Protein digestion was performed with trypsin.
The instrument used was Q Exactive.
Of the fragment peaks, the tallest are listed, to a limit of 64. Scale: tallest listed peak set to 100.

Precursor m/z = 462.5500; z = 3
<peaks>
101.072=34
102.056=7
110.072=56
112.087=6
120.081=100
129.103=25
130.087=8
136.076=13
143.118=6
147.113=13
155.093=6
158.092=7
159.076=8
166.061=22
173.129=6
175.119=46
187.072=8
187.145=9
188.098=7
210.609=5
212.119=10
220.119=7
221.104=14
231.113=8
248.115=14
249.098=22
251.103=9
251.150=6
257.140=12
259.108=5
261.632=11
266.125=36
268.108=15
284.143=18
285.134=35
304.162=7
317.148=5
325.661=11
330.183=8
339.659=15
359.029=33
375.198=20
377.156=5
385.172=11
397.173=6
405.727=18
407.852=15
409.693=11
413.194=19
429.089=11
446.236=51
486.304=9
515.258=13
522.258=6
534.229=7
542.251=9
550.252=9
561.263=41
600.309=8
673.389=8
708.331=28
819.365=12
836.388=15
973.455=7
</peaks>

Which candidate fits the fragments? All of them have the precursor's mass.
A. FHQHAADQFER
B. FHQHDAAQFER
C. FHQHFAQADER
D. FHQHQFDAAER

Final answer: D, FHQHQFDAAER.

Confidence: 99%
Fragment annotation: y1 +R (175.119); y2 +E (304.162); y3 +A (375.198); y4 +A (446.236); y5 +D (561.263); y6 +F (708.331); y7 +Q (836.388); y8 +H (973.455); b2 +FH (285.134); b3 +Q (413.194); b4 +H (550.252); b5++ +Q (339.659); y1-NH3 (158.092); y7-NH3 (819.365); y7-H2O++ (409.693); y9-H2O++ (542.251); a2 (257.140); a4 (522.258); int(DA-CO) (159.076); int(DA) (187.072); int(HQ) (266.125); immonium Q (101.072); immonium E (102.056); immonium H (110.072); immonium R-NH3 (112.087); immonium F (120.081)